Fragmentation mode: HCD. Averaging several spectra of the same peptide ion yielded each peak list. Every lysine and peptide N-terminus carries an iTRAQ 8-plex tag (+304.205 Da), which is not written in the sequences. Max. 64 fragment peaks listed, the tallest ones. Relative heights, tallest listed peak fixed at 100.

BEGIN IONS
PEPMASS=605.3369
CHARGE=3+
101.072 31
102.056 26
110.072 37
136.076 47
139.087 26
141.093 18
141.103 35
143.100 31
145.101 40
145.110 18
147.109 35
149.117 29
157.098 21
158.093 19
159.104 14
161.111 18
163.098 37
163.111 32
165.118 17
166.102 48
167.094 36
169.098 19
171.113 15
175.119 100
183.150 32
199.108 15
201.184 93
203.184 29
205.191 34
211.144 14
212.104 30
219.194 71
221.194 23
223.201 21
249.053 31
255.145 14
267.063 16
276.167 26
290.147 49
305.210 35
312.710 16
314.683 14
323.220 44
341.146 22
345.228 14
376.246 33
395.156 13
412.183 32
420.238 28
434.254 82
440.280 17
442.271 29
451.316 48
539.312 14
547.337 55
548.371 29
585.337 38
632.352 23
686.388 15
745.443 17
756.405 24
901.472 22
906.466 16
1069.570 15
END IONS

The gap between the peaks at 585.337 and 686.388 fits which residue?
Gap 101.051: threonine (T), residue mass 101.048.

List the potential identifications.
1. ELPTPASQTPEALR: 0.99

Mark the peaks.
y1	175.12
y5	585.34
y6	686.39
y8	901.47
y10	1069.57
b1	434.25
b2	547.34
b4	745.44
y1-NH3	158.09
imm(Q)	101.07
imm(E)	102.06
tag ion	305.21

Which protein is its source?
N-acetylmannosamine kinase (nanK, P45425), residues 29 to 42.

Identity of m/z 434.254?
What appears at m/z 434.254 is b1, namely the first residue (E), charge 1+.